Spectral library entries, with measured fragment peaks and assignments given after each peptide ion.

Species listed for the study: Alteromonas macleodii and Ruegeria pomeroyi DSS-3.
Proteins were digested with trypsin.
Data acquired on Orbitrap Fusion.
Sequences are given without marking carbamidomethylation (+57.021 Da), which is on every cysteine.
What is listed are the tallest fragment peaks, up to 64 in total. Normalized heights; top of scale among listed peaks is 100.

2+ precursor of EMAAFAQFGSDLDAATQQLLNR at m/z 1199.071
169.10 12%, 175.12 26% (y1), 185.09 11%, 191.12 10% (int AF-CO), 200.10 12% (int AQ)
201.09 8%, 201.12 11%, 219.11 23% (int AF), 227.10 8%, 233.10 9% (a2)
261.09 16% (b2), 286.12 14%, 289.16 26% (y2), 290.15 17% (int AAF), 314.12 42% (b3-H2O)
332.13 28% (b3), 347.17 19% (int FAQ), 357.16 14%, 361.19 11% (int AAFA), 375.23 9%
380.15 8%, 385.15 35% (b4-H2O), 396.19 9%, 401.18 9%, 402.24 35% (y3)
403.16 23% (b4), 419.19 12%, 434.17 11%, 490.23 11%, 505.21 12%
515.33 20% (y4), 532.22 20% (b5-H2O), 550.24 17% (b5), 603.26 10% (b6-H2O), 621.27 17% (b6)
643.39 20% (y5), 729.46 8%, 771.44 14% (y6), 872.49 42% (y7), 943.53 29% (y8)
1014.56 70% (y9), 1016.55 13%, 1129.59 44% (y10), 1242.68 38% (y11), 1267.73 40%
1357.70 22% (y12), 1394.66 20%, 1444.72 25% (y13), 1469.83 10%, 1470.83 10%
1484.74 12% (y14-NH3), 1501.76 100% (y14), 1631.79 8% (y15-NH3), 1648.82 87% (y15), 1650.80 29%
1759.86 29% (y16-NH3), 1776.89 28% (y16), 1847.92 37% (y17), 1848.92 47% (y17+i), 1937.89 9%
1938.95 12%, 1939.93 11%, 1994.97 10% (y18), 1995.96 19%
Est. probability: 90%

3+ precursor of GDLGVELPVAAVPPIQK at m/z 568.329
157.10 7% (int GV), 169.13 12% (int PV-CO), 171.11 3% (int LG), 173.06 3% (b2), 175.12 3%
183.15 3% (int LP-CO), 185.16 2%, 187.14 3%, 195.11 2% (int PP), 197.13 12% (int PV)
201.12 2% (int DL-CO), 211.14 3% (int LP), 215.14 14% (int EL-CO), 225.12 2% (int EL-H2O), 227.10 2%
229.12 4% (int DL), 240.13 3%, 242.15 3% (int IQ), 243.13 4% (int EL), 255.15 2%
257.16 3% (y2-H2O), 258.14 7% (a3), 268.17 10% (int PVA), 272.17 3%, 275.17 5% (y2)
286.14 12% (b3), 291.68 10% (y5²⁺), 296.16 3%, 297.15 2%, 308.20 6% (int PPI)
325.15 4% (b4-H2O), 339.20 12% (int PIQ), 340.19 2% (int ELP), 343.16 4% (b4), 353.18 3%
388.26 2% (y3), 399.22 4% (int LGVE), 414.24 3% (a5), 436.26 9% (int PPIQ), 438.27 6% (int PVAAV)
442.23 2% (b5), 442.28 6%, 454.27 14%, 485.31 15% (y4), 510.31 2% (y10²⁺)
539.82 2%, 555.36 7%, 564.35 5%, 565.34 4%, 571.27 2% (b6)
582.36 100% (y5), 654.43 11%, 666.35 3% (b7-H2O), 681.43 6% (y6), 684.35 6% (b7)
752.47 5% (y7), 781.41 2% (b8), 823.50 9% (y8), 824.52 9%, 880.47 2% (b9)
895.57 11%, 951.52 2% (b10), 1019.63 4% (y10), 1022.55 2% (b11)
Est. probability: 99%

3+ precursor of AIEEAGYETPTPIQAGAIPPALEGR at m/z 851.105
157.13 9% (a2), 175.12 3% (y1), 183.15 11% (int PI-CO), 185.13 10% (b2), 200.10 6% (int QA)
201.09 7% (int EA), 207.11 16%, 211.14 7% (int PI), 232.14 7% (y2), 234.14 4%
235.11 21%, 243.13 3% (int IE), 257.12 3% (int QAG), 259.09 4% (int EE), 272.12 3%
311.13 3%, 312.12 3% (int EEA-H2O), 314.17 15% (b3), 321.68 5% (y6²⁺), 328.16 3% (int QAGA)
330.13 5% (int EEA), 339.20 15% (int PIQ), 348.19 11%, 370.21 21% (y7²⁺), 381.21 4%
385.21 5%, 409.24 3% (int PTPI), 410.24 4% (int PIQA), 427.25 4%, 443.21 4% (b4)
496.76 5%, 514.25 3% (b5), 537.30 3% (int PTPIQ), 538.30 4% (int PIQAGA), 545.31 3% (y5)
571.27 3% (b6), 583.32 3%, 642.36 11% (y6), 681.33 5%, 721.40 3% (y7-H2O)
722.39 7% (y7-NH3), 734.33 5% (b7), 736.40 3%, 739.41 100% (y7), 752.37 5%
863.38 6% (b8), 923.53 6% (y9), 946.42 3% (b9-H2O), 964.42 6% (b9), 980.55 21% (y10)
992.51 10%, 1008.49 6%, 1051.59 13% (y11), 1109.53 3%, 1110.54 4%
1144.52 3% (b11-H2O), 1162.51 4%, 1179.65 5% (y12), 1202.65 22%, 1273.69 4%
1280.60 6%, 1281.60 7%, 1351.64 4%, 1352.64 5%
Est. probability: 99%

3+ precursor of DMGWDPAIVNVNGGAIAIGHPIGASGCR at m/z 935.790
159.09 72% (immonium W), 169.10 45% (int PA), 171.08 18%, 175.12 34% (y1), 185.13 28% (int AI)
212.10 40%, 214.12 15% (int VN), 216.11 20% (int GW-CO), 219.08 35% (a2), 230.11 18%
244.11 33% (int GW), 246.16 53%, 247.07 28% (b2), 256.17 24% (int AIA), 282.18 34% (int PAI)
284.12 40% (int DPA), 304.10 39% (b3), 311.17 19%, 341.22 21%, 359.13 27% (int GWD)
397.21 22% (int DPAI), 438.27 36%, 458.23 33%, 462.18 16% (y4-NH3), 479.20 13% (y4)
490.17 15% (b4), 535.33 19%, 605.20 16% (b5), 605.32 14%, 607.27 25% (y6)
614.32 24%, 632.38 69%, 804.41 19% (y17²⁺), 804.91 26% (y17²⁺+i), 817.40 100% (y8)
846.41 18%, 854.44 18%, 859.36 17%, 899.46 22%, 910.96 21% (y19²⁺)
911.46 31% (y19²⁺+i), 916.38 23%, 954.46 19% (y9), 960.50 32% (y20²⁺), 972.93 15%
1011.48 60% (y10), 1094.49 15%, 1101.08 34% (y23²⁺), 1124.56 28% (y11), 1158.56 14%
1164.61 14%, 1165.62 26%, 1170.65 14%, 1195.59 38% (y12), 1209.63 46%
1294.65 17%, 1308.68 24% (y13), 1311.66 13%, 1338.65 13%, 1441.74 16%
1493.75 18% (y16), 1542.78 14%, 1607.81 26% (y17), 1609.78 16%
Est. probability: 99%

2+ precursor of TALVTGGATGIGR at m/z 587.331
157.13 9% (int AL-CO), 158.09 4% (y1-NH3), 169.10 3%, 171.08 4%, 173.09 56% (b2)
173.13 4% (int VT-CO), 175.12 21% (y1), 185.13 10% (int AL), 185.16 20% (int LV-CO), 187.14 8%
189.09 4%, 201.09 5%, 201.12 11% (int VT), 213.16 8% (int LV), 215.14 12%
217.08 14%, 232.14 6% (y2), 235.14 7%, 241.15 12%, 243.13 3%
256.17 7%, 272.17 7%, 286.18 49% (b3), 297.15 4%, 313.71 4%
314.21 7% (int LVT), 357.25 4%, 358.21 4%, 385.25 4%, 402.25 5% (y4)
478.29 25%, 491.26 5%, 496.29 6%, 503.29 5% (y5), 564.31 3%
564.81 4%, 574.30 5%, 577.32 6%, 577.82 8%, 590.31 3%
631.35 11% (y7), 648.34 10%, 654.40 4%, 655.39 4%, 673.36 6%
688.37 46% (y8), 691.40 4%, 716.41 6%, 745.39 6%, 772.42 8% (b9)
782.45 5%, 787.44 6%, 789.42 100% (y9), 825.46 7%, 842.49 4%
846.43 6%, 886.47 4%, 888.49 35% (y10), 908.40 5%, 909.39 8%
932.54 4%, 960.37 6%, 987.53 4%, 1001.57 8% (y11)
Est. probability: 99%